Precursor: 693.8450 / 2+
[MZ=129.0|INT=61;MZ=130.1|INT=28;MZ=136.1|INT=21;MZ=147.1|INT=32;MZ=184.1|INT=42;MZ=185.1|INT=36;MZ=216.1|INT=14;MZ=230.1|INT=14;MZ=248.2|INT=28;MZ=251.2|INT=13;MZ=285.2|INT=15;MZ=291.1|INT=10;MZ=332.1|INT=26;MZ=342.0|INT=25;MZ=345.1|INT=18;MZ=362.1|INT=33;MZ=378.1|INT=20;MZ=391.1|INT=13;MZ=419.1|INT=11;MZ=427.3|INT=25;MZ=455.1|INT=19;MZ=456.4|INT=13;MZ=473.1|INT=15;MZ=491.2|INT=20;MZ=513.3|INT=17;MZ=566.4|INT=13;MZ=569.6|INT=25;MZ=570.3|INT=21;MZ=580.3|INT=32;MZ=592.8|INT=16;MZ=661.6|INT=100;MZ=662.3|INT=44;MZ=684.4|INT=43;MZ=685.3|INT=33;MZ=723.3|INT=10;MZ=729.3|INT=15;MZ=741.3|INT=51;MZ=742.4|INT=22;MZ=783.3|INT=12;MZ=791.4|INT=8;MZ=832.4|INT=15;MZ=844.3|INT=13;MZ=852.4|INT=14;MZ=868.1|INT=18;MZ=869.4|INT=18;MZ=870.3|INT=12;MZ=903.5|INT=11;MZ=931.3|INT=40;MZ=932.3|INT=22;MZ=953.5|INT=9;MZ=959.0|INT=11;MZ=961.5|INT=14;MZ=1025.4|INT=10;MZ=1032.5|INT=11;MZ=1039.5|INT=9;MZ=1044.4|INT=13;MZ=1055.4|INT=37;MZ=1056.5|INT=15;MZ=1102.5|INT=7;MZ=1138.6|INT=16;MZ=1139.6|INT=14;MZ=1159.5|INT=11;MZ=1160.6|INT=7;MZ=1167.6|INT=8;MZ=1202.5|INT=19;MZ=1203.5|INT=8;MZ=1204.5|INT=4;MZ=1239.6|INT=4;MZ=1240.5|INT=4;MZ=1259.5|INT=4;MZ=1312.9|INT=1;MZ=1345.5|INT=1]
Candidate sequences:
1. LAM(ox)WQHLENTK | confident
PTMs: oxidation on M3
Formula: C61H95N17O18S
Calculated mass: 1385.6762 Da
Mass error: -0.5 ppm
Cleavages seen: 9 of 10
Order taken from the database: L1-A2
Fragment assignments: 129.0 y1-H2O, 741.3 y6, 684.4 parent-H2O 2+, 1055.4 y8, 362.1 y3, 147.1 y1, 248.2 y2, 332.1 b3, 742.4 y6 isotope, 570.3 b9 2+, 491.2 y4, 1202.5 y9, 869.4 y7, 345.1 y3-NH3, 513.3 b8 2+, 1056.5 y8 isotope, 852.4 y7-NH3, 230.1 y2-H2O, 870.3 y7 isotope, 783.3 b6, 723.3 y6-H2O, 1025.4 b8, 1203.5 y9 isotope, 1240.5 b10

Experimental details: Cleavage enzyme: trypsin. The spectra come from Orbitrap Fusion, and fragmentation was by HCD. Fragment m/z values are accurate only to about 0.5.